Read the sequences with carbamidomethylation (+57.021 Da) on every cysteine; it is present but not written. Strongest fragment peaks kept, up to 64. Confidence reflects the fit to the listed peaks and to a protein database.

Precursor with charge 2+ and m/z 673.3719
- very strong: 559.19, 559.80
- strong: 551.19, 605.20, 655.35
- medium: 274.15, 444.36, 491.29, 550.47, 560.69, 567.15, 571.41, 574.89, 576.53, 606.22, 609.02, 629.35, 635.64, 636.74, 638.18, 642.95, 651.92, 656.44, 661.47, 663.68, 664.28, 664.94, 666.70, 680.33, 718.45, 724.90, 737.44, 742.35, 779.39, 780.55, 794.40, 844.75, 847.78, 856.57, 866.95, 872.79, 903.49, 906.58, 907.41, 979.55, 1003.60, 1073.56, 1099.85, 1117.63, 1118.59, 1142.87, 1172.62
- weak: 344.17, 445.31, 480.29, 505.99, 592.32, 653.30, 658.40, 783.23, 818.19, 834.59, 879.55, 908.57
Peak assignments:
y4: 480.29
y6: 680.33
y7: 779.39
y10: 1117.63
y10++: 559.19
b5: 567.15
b7: 737.44
b9: 979.55
y5-NH3: 592.32
y9-NH3: 1003.60
y10-H2O++ or b5-NH3: 550.47
parent-H2O++: 664.28
y10 isotope: 1118.59
First choice: IDPLQVAELYGK
Certainty: 99%
Competing matches: nothing close
Molecular formula: C62H100N14O19 | Theoretical neutral mass: 1344.7289 Da | Precursor mass error: +0.2 ppm | Backbone bonds with an ion: 6 of 11 | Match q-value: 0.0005 | Protein match: chorismate mutase (KP509_21G045300, A0A8T2SBE9) | Observed mass: 1344.729 Da | Order taken from the database: I1-D2, P3-Q5, Y10-K12

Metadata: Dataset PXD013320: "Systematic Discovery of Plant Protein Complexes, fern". Sample organism: Ceratopteris richardii. The sample: run type: fraction series; material: frond extract; extract: native extract, size exclusion chromatography. Proteins were cut into peptides with trypsin. What were the spectra measured on? Orbitrap Fusion. Fragment masses are of low resolution, good to about 0.5 m/z.